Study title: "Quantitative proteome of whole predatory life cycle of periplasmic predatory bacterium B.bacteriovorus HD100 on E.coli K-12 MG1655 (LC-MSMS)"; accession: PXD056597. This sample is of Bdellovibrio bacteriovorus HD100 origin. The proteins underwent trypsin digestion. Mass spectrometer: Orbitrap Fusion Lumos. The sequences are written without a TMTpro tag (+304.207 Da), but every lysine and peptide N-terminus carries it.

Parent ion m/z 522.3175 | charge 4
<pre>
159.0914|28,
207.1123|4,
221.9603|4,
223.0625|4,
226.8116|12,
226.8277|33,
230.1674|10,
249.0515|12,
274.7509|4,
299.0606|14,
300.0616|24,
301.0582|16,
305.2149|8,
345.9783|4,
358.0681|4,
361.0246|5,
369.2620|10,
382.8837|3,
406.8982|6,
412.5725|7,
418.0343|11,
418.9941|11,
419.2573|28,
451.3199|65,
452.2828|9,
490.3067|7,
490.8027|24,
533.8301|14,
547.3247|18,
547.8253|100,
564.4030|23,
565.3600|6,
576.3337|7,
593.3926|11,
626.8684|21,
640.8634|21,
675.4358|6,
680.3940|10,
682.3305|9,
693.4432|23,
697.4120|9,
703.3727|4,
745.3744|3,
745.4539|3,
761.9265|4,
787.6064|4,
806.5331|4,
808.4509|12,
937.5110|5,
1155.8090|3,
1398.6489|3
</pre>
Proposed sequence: KENNWLEIK [very high]
Molecular formula: C77[13C]21H159N17[15N]6O25
Matched intensity: 47%
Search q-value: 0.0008
Protein: Beta sliding clamp (dnaN, Q6MRS0)
Residues: 91-99
Species: Bdellovibrio bacteriovorus
Neutral mass: 2085.241 Da
Marked peaks:
451.3199: y1
564.4030: y2
693.4432: y3
806.5331: y4
369.2620: b1(2+)
490.8027: b3(2+)
547.8253: b4(2+)
640.8634: b5(2+)
697.4120: b6(2+)
761.9265: b7(2+)
675.4358: y3-H2O
159.0914: imm. W
305.2149: whole tag